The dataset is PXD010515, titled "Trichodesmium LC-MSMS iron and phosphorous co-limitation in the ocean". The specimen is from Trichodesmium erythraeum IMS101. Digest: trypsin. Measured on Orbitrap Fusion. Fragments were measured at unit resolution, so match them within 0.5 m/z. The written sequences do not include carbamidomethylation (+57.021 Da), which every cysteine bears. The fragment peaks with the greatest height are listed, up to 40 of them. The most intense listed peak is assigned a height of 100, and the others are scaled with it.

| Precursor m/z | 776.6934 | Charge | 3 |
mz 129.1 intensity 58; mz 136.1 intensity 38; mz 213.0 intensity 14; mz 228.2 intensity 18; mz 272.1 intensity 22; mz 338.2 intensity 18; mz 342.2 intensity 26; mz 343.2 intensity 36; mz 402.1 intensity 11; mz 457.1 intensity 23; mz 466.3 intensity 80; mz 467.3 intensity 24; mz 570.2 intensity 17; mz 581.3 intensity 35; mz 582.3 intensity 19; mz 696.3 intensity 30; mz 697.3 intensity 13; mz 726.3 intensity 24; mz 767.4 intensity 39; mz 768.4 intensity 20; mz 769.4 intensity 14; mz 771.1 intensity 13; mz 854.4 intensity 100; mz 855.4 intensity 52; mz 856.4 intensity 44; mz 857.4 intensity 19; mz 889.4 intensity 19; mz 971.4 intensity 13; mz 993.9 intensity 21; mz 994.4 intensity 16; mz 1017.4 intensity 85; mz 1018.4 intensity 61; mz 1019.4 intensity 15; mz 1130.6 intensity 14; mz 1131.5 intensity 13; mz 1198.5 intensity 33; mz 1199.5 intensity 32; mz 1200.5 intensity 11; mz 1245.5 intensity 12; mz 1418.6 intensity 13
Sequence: VKDPDELNGDDIYSADDYRK - firm
Mods: none
Chemical formula: C99H150N26O39
Calculated mass: 2327.0553 Da
Precursor error: +1.3 ppm
Bonds covered: 10 of 19
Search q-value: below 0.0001
Protein: Glycine cleavage system H protein (gcvH, Q10UY0)
Residues: 107-126
Protein's organism: Trichodesmium erythraeum
Neutral mass: 2327.058 Da
Residues whose order the peaks leave open: V1-K2, P4-D10, Y18-K20
Assignments: 129.1: y1-H2O, 136.1: Y immonium, 228.2: b2, 343.2: b3, 466.3: y3, 467.3: y3 isotope, 581.3: y4, 696.3: y5, 697.3: y5 isotope, 767.4: y6, 768.4: y6 isotope, 854.4: y7, 855.4: y7 isotope, 993.9: y17^2, 1017.4: y8, 1018.4: y8 isotope, 1130.6: y9, 1131.5: y9 isotope, 1198.5: b11, 1245.5: y10